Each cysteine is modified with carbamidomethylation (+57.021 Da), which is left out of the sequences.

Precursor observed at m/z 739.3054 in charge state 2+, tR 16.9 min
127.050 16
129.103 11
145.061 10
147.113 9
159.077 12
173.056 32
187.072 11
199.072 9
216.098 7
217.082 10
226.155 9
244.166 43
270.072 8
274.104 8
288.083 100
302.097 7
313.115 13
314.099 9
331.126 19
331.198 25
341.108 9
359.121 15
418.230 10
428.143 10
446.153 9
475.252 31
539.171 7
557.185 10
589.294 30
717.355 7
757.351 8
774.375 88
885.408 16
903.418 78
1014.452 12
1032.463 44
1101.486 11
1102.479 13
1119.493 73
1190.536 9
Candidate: GDDASEEGQNGSSPK (prob. 99%)
Modified residues: none
Chemical formula: C56H88N18O29
Calculated monoisotopic mass: 1476.5965 Da
Error: -0.1 ppm
Share of listed intensity explained: 92%
Taxon: Mus musculus
Neutral mass: 1476.596 Da
Marked peaks: {"129.103": "y1-H2O", "145.061": "a2", "147.113": "y1", "159.077": "internal-AS", "173.056": "b2", "187.072": "internal-DA", "199.072": "internal-SE-H2O", "217.082": "internal-SE", "226.155": "y2-H2O", "244.166": "y2", "270.072": "b3-H2O", "274.104": "internal-DAS", "288.083": "b3", "302.097": "internal-DDA", "331.126": "a4", "331.198": "y3", "341.108": "b4-H2O", "359.121": "b4", "418.230": "y4", "428.143": "b5-H2O", "446.153": "b5", "475.252": "y5", "557.185": "b6-H2O", "589.294": "y6", "717.355": "y7", "757.351": "y8-NH3", "774.375": "y8", "885.408": "y9-H2O", "903.418": "y9", "1014.452": "y10-H2O", "1032.463": "y10", "1101.486": "y11-H2O", "1119.493": "y11", "1190.536": "y12"}

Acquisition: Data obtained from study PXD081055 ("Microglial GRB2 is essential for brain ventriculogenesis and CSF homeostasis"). In terms of species, the sample is from Mus musculus. Sample conditions: material: whole brain; genotype: microglia-specific Grb2 knockout (Cx3cr1-Cre Grb2 fl/fl); health: hydrocephalus. The enzyme used for digestion was trypsin. Mass spectrometer Q Exactive Plus, fragmentation HCD.